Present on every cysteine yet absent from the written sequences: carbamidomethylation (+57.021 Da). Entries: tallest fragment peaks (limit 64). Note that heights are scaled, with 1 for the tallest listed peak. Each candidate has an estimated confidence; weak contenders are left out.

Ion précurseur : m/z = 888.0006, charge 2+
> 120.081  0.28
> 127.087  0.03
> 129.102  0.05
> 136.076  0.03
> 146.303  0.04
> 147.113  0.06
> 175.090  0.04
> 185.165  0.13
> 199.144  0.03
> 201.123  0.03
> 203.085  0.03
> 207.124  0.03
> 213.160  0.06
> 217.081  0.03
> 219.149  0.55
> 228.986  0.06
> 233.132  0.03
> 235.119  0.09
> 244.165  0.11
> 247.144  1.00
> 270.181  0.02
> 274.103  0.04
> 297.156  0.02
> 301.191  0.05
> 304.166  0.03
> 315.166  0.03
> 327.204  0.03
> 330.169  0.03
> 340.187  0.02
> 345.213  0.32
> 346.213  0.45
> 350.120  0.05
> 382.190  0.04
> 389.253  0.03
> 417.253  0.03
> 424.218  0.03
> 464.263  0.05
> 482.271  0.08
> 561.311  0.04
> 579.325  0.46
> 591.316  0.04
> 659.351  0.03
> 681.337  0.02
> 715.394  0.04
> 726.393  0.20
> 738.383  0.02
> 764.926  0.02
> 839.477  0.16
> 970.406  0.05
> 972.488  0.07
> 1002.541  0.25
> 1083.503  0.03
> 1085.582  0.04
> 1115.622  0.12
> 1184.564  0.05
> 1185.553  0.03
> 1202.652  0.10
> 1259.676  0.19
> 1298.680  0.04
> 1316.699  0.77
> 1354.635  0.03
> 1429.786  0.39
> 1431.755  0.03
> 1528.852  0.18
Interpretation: FVVLGGSLYLFPHPTK (confidence 0.99)
Monoisotopic mass: 1773.9818 Da
Share of listed intensity explained: 85%
Cleavages seen: 13 of 15
Measured neutral mass: 1773.987 Da
Stretches of unproven order: F1-V2, P14-T15
Ion assignments: 120.081 is imm. F, 129.102 is y1-H2O, 136.076 is imm. Y, 147.113 is y1, 185.165 is VL-CO internal, 199.144 is VV internal, 201.123 is SL internal, 207.124 is PH-CO internal, 213.160 is VL internal, 219.149 is a2, 235.119 is PH internal, 247.144 is b2, 270.181 is VLG internal, 315.166 is LGGS internal, 327.204 is y3-H2O, 345.213 is y3, 346.213 is b3, 382.190 is FPH internal, 464.263 is y4-H2O, 482.271 is y4, 561.311 is y5-H2O, 579.325 is y5, 715.394 is y13²⁺, 726.393 is y6, 764.926 is y14²⁺, 839.477 is y7, 1002.541 is y8, 1115.622 is y9, 1202.652 is y10, 1259.676 is y11, 1298.680 is y12-H2O, 1316.699 is y12, 1429.786 is y13, 1528.852 is y14

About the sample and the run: Recorded for this sample: organism: Metallosphaera javensis and Candidatus Micrarchaeota ARM-1; material: whole cells; treatment: co-culture with symbiont ARM-1. Proteins were digested with trypsin. The instrument in this experiment was Orbitrap Exploris 480; ions were fragmented by HCD.